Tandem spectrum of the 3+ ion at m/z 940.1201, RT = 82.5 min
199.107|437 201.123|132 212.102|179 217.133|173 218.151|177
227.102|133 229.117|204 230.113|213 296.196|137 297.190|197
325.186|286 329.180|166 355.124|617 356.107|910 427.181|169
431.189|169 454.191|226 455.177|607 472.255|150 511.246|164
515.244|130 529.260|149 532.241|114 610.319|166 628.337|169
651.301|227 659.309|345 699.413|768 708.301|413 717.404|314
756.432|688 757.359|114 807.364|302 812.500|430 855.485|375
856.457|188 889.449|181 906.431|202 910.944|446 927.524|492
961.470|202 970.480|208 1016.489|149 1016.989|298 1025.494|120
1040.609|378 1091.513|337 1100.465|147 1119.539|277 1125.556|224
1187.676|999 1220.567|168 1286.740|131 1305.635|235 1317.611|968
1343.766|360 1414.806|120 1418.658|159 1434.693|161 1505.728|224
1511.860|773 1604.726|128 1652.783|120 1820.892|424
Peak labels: 218.15: y(2) +AK, 708.30: y(5) +C(nem)FD, 807.36: y(6) +V, 906.43: y(7) +V, 1091.51: y(9) +GQ, 1220.57: y(10) +E, 1317.61: y(11) +P, 659.31: y(11)++, 1418.66: y(12) +T, 1604.73: y(14) +GE, 229.12: b(2) +ID, 529.26: b(5) +ATQ, 628.34: b(6) +V, 757.36: b(7) +E, 970.48: b(9) +VN, 1016.49: y(8)-H2O, 511.25: b(5)-H2O, 610.32: b(6)-H2O, 201.12: a(2), 329.18: int(TQV), 431.19: int(PFGE), 532.24: int(PFGET)
Rank 1: IDATQVEVNPFGETPEGQVVC(nem)FDAK - 90%
Mods: N-ethylmaleimide on C21 | Chemical formula: C124H188N30O43S | Calculated monoisotopic mass: 2817.3167 Da | Error: +7.7 ppm | Matched intensity: 27% | Backbone bonds with an ion: 14 of 24 | Source protein: Succinate--CoA ligase [GDP-forming] subunit beta, mitochondrial (Suclg2, A0A8I6AHY6) | Location: 245-269 | Species: Rattus norvegicus | Measured neutral mass: 2817.338 Da | Stretches of unproven order: I1-D2, A3-Q5, V8-N9, P10-F11, G12-E13, G17-Q18, C21-D23, A24-K25
Another precursor seems to contribute: VAPTPAGVFIDIPISNIR/2 at m/z 940.54, with 699.41: y(6), 812.50: y(7), 927.52: y(8), 1040.61: y(9), 1187.68: y(10), 1286.74: y(11), 1343.77: y(12), 1414.81: y(13), 1511.86: y(14)

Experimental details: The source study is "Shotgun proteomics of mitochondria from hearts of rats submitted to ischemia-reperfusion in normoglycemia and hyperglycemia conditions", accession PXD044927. Sample organism: Rattus norvegicus. Sample details: material: cardiac mitochondria; treatment: ex vivo ischemia-reperfusion; medium: hyperglycemic Krebs-Henseleit buffer. Enzymatic digestion was performed using trypsin. Spectrometer: Q Exactive HF.